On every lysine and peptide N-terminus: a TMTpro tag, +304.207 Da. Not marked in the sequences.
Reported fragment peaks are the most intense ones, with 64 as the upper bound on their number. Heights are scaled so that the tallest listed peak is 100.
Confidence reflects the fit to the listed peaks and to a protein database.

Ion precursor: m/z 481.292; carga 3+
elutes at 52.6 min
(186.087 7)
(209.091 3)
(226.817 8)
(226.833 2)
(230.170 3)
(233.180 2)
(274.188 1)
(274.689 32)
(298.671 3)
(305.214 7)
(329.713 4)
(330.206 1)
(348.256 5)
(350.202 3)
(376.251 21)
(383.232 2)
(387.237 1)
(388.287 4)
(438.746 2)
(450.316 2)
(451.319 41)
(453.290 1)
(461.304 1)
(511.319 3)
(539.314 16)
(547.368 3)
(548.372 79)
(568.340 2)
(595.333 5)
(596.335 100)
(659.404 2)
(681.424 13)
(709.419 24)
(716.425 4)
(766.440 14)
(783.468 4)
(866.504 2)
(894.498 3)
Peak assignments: 451.319 [y1 +K]; 548.372 [y2 +P]; 274.689 [y2(2+)]; 376.251 [b1 +A]; 539.314 [b2 +Y]; 596.335 [b3 +G]; 709.419 [b4 +L]; 766.440 [b5 +G]; 894.498 [b6 +Q]; 659.404 [y3-NH3]; 330.206 [y3-NH3(2+)]; 716.425 [y4-NH3]; 348.256 [a1]; 511.319 [a2]; 568.340 [a3]; 681.424 [a4]; 866.504 [a6]; 186.087 [internal-GQ]; 305.214 [tag ion]
Peptide call: AYGLGQPK
How sure: almost certain
Calculated mass: 1440.8586 Da
Backbone bonds with an ion: 7 of 7
From protein: Type 2 DNA topoisomerase 6 subunit B (top6B, Q6MJB6)
Position in protein: 403-410

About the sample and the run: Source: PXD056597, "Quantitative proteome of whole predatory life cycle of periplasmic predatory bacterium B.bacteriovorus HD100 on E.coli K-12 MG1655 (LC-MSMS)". The sample comes from Bdellovibrio bacteriovorus HD100. Recorded for this sample: strain: HD100 and K-12 MG1655; material: cell pellet; genotype: wild type; medium: Ca/HEPES buffer. Proteolysis was carried out with trypsin. What were the spectra measured on? Orbitrap Fusion Lumos.